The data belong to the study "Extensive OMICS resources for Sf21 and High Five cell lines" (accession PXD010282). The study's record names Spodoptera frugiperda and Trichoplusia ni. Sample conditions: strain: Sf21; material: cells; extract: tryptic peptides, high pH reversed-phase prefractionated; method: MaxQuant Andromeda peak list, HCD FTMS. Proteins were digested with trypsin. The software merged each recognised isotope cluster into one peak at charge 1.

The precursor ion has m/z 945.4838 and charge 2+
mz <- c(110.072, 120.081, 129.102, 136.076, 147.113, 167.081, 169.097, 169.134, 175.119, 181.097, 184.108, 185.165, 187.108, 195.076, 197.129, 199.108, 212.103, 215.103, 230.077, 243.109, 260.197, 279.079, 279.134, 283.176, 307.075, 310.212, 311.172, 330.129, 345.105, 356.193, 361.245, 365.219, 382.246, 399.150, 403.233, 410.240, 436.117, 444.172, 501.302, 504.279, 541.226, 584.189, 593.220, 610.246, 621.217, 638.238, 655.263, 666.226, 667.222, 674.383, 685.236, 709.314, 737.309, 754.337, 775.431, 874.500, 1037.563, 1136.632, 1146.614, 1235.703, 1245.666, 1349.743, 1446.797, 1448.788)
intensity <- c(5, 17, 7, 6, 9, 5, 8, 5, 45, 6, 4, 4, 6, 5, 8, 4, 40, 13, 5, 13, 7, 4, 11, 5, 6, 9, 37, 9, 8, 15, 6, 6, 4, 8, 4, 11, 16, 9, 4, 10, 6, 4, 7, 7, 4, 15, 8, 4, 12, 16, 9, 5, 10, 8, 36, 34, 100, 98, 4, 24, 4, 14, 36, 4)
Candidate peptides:
  VDDNPNVVYVTGLTLDR [high, 99%]
Monoisotopic mass: 1888.9531 Da | Intensity explained: 70% | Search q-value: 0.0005 | Order not fixed by the main ion series: V1-D2, G12-L13, L15-D16
Assignments:
immonium Y: 136.076
y1: 175.119
internal NP-CO: 184.108
a2: 187.108
internal NP: 212.103
b2: 215.103
internal DN: 230.077
internal PNV: 311.172
b3: 330.129
internal DDN: 345.105
y3: 403.233
internal PNVV: 410.240
b4: 444.172
y4: 504.279
b5: 541.226
b6-NH3: 638.238
b6: 655.263
y6: 674.383
b7-NH3: 737.309
b7: 754.337
y7: 775.431
y8: 874.500
y9: 1037.563
y10: 1136.632
y11: 1235.703
y12: 1349.743
y13: 1446.797